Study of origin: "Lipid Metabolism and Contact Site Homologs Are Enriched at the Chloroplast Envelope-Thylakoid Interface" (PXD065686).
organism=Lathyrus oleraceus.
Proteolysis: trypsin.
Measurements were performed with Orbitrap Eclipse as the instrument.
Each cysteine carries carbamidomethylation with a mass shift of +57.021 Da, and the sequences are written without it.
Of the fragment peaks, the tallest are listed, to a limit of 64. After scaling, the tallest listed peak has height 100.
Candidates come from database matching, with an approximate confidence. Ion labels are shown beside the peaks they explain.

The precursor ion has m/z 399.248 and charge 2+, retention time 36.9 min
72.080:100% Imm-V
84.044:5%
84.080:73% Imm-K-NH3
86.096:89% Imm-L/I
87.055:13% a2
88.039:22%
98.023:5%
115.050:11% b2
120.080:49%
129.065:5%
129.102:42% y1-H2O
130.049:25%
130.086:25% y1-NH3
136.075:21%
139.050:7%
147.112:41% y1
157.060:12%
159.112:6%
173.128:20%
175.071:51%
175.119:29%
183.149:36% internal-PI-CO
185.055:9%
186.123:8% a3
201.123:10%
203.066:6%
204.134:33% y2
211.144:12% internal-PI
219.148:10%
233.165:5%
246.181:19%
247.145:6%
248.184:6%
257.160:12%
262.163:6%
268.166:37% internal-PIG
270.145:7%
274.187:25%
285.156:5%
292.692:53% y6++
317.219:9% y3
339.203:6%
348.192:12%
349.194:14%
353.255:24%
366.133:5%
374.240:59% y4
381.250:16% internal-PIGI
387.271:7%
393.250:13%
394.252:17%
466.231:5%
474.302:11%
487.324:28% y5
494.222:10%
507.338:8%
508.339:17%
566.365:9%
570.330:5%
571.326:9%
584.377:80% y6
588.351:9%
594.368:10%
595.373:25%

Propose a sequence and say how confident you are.
GGVPIGIGK
Chance of being right: 0.99
Likely co-fragmented peptide: KSDYINSIVR (3+, m/z 398.89): 175.119: y1, 274.187: y2, 387.271: y3, 474.302: y4, 494.222: b4, 588.351: y5